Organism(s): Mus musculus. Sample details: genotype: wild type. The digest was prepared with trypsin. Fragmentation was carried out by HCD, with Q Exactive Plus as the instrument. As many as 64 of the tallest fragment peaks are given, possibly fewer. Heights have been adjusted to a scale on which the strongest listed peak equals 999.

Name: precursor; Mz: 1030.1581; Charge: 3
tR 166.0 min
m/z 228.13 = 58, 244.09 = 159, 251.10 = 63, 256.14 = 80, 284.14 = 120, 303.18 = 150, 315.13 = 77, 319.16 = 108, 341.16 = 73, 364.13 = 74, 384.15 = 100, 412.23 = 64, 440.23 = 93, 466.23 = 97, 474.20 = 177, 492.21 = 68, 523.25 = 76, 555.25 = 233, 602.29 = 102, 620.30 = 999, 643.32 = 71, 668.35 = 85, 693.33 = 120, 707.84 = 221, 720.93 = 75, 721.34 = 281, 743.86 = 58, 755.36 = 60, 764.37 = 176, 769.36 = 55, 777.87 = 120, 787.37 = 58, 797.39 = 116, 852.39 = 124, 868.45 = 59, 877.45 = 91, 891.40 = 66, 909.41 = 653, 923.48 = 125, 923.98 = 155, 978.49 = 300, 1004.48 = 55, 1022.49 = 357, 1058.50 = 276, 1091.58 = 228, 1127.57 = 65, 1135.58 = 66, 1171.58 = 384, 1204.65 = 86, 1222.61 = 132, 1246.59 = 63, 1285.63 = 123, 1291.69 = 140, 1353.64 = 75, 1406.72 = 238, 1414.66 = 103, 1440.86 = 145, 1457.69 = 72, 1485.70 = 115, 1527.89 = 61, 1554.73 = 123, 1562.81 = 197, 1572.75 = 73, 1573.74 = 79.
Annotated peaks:
y3 +GDK: 319.16
y4 +F: 466.23
y5 +G: 523.25
y6 +P: 620.30
y7 +T: 721.34
y8 +M: 852.39
y9 +G: 909.41
y10 +L: 1022.49
y11 +I: 1135.58
y12 +S: 1222.61
y13 +M: 1353.64
b6: 668.35
b7 +E: 797.39
b9 +NF: 1058.50
b10 +I: 1171.58
b11 +N: 1285.63
b11^2: 643.32
b12 +E: 1414.66
b12^2: 707.84
b13 +A: 1485.70
b14 +S: 1572.75
y6-H2O: 602.29
y9-H2O: 891.40
y10-H2O: 1004.48
b14-H2O: 1554.73
b14-H2O^2: 777.87
internal-IN: 228.13
internal-EN: 244.09
internal-SY: 251.10
internal-NEA: 315.13
internal-PGFGD: 474.20
b14 13C: 1573.74
Shortlist:
1. GVFH(cam)GIENFINEASYMSILGMTPGFGDK [low]
2. (cam)-GVFHGIENFINEASYMSILGMTPGFGDK [very low]
Precursor neutral mass: 3087.452 Da